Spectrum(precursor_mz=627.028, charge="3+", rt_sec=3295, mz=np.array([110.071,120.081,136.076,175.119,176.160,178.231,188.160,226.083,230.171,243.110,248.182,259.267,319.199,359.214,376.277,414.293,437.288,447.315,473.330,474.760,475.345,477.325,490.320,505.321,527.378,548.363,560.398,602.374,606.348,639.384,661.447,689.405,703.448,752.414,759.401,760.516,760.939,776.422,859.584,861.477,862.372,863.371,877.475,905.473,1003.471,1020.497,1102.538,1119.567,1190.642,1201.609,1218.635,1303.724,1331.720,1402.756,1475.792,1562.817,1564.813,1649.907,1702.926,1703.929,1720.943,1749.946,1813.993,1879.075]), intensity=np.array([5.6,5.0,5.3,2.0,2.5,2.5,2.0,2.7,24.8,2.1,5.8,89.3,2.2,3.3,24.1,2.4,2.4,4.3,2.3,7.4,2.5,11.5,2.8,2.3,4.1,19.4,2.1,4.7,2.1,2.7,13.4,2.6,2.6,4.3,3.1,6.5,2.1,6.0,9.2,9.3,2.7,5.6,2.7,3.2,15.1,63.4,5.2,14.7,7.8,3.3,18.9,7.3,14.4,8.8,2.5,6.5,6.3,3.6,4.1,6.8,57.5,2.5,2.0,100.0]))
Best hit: (tmt)-EFNREDVVIATK(tmt)
Certainty: firm, 99%
Modifications: a TMT 6/10/11-plex tag on the N-terminus and a TMT 6/10/11-plex tag on K12 | Chemical formula: C78[13C]8H141N19[15N]2O25 | Calculated monoisotopic mass: 1878.0617 Da | Bond coverage: 9 of 11 | From protein: Aldo-keto reductase IolS (iolS, P46336) | Residues whose order the peaks leave open: F2-R4
Peak assignments: 120.081 F immonium, 230.171 cleaved tag, 359.214 b1, 376.277 y1, 477.325 y2, 548.363 y3, 661.447 y4, 759.401 b4-NH3, 760.516 y5, 760.939 y11(2+), 776.422 b4, 859.584 y6, 877.475 a5, 905.473 b5, 1003.471 b6-NH3, 1020.497 b6, 1102.538 b7-NH3, 1119.567 b7, 1190.642 a8, 1201.609 b8-NH3, 1218.635 b8, 1303.724 a9, 1331.720 b9, 1402.756 b10, 1879.075 precursor

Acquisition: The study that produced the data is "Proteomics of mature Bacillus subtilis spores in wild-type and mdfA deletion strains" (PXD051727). Sample source (organism): Bacillus subtilis PY79. Sample details: strain: PY79; material: mature spores; extract: high pH reversed-phase peptide fraction; fraction: 3. Digestion enzyme: trypsin. The data come from Orbitrap Fusion.